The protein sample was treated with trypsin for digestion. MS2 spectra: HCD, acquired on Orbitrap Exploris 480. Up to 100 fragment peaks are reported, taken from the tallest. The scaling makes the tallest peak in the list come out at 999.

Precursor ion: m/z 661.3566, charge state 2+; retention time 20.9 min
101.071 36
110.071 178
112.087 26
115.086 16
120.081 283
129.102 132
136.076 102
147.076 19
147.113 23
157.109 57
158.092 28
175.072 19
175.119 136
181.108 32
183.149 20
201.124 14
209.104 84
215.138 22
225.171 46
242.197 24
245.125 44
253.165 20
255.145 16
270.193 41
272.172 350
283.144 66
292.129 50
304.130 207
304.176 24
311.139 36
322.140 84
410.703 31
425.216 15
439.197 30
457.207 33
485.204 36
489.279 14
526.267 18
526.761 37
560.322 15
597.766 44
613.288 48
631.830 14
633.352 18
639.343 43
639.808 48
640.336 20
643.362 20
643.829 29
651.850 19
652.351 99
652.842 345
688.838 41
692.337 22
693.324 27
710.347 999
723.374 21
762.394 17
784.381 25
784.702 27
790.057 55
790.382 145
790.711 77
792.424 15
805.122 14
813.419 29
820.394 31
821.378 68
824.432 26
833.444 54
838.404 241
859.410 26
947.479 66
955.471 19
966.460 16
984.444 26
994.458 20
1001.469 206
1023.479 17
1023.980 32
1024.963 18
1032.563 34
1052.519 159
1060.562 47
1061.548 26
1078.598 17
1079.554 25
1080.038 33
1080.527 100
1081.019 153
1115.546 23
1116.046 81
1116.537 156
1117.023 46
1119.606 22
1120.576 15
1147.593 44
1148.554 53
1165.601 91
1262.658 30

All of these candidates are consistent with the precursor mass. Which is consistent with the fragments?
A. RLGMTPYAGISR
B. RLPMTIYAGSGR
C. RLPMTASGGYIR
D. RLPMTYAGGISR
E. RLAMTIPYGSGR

D, RLPMTYAGGISR.

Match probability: 0.99
Explained peaks: 112.087 -> imm(R-NH3); 136.076 -> imm(Y); 157.109 -> y1-H2O; 158.092 -> y1-NH3; 175.119 -> y1; 242.197 -> a2; 245.125 -> y2-NH3; 253.165 -> b2-NH3; 270.193 -> b2; 292.129 -> int(YAG); 489.279 -> y5; 526.761 -> y10^2+; 560.322 -> y6; 652.351 -> parent-H2O^2+; 652.842 -> parent-NH3^2+; 723.374 -> y7; 762.394 -> b6; 824.432 -> y8; 833.444 -> b7; 947.479 -> b9; 955.471 -> y9; 1032.563 -> a10; 1052.519 -> y10; 1060.562 -> b10; 1119.606 -> a11; 1147.593 -> b11; 1165.601 -> y11
Likely also present: SSFYQPSTSYR, charge 2, m/z 661.81; its peaks: 175.072 -> b2; 322.140 -> b3; 425.216 -> y3; 485.204 -> b4; 710.347 -> y6; 838.404 -> y7; 1001.469 -> y8